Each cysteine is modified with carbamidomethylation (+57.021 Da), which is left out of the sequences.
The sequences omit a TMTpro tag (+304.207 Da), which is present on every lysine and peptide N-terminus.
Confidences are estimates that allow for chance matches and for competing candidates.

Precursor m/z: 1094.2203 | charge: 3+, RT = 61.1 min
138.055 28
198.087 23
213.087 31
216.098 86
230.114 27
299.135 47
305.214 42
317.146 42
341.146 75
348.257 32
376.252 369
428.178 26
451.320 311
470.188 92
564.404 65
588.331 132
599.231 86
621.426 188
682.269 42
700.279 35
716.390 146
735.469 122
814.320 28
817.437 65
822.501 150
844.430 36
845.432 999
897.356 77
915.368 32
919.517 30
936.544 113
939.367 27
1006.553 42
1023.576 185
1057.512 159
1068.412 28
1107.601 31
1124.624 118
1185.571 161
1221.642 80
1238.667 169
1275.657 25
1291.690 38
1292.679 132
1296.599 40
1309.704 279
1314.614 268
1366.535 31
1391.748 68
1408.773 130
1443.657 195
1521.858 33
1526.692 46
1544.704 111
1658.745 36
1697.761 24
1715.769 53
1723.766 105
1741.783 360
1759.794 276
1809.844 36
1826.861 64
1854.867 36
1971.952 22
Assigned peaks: 451.320 is y1 +K; 564.404 is y2 +L; 621.426 is y3 +G; 735.469 is y4 +N; 822.501 is y5 +S; 936.544 is y6 +N; 1023.576 is y7 +S; 1124.624 is y8 +T; 1238.667 is y9 +N; 1309.704 is y10 +A; 1408.773 is y11 +V; 1521.858 is y12 +L; 376.252 is b1 +A; 588.331 is b3 +PD; 716.390 is b4 +Q; 845.432 is b5 +E; 1057.512 is b7 +PD; 1185.571 is b8 +Q; 1314.614 is b9 +E; 1443.657 is b10 +E; 1544.704 is b11 +T; 1658.745 is b12 +N; 1759.794 is b13 +T; 1971.952 is b15 +LV; 1006.553 is y7-NH3; 1107.601 is y8-NH3; 1221.642 is y9-NH3; 1291.690 is y10-H2O; 1292.679 is y10-NH3; 1391.748 is y11-NH3; 1296.599 is b9-H2O; 1526.692 is b11-H2O; 1741.783 is b13-H2O; 1854.867 is b14-H2O; 348.257 is a1; 817.437 is a5; 198.087 is int(TN-H2O); 213.087 is int(PD); 216.098 is int(TN); 299.135 is int(TNT-H2O); 317.146 is int(TNT); 341.146 is int(PDQ); 470.188 is int(PDQE); 599.231 is int(PDQEE); 682.269 is int(PDQEPD); 700.279 is int(PDQEET); 305.214 is intact tag
Possible peptides:
1. APDQEPDQEETNTLVANTSNSNGLK | 99%
Error: +1.2 ppm
Share of listed intensity explained: 90%
Bond coverage: 22 of 24
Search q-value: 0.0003
Species: Rattus norvegicus

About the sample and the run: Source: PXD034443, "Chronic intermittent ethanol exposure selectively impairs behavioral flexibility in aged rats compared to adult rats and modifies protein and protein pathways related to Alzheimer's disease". The sample comes from Rattus norvegicus. The sample: material: hippocampus; time: aged (70 weeks old at start); tmt mix: ethanol gavage and water gavage rats; fraction: 13. Peptides were generated by digestion with trypsin. Instrument for these spectra: Q Exactive HF.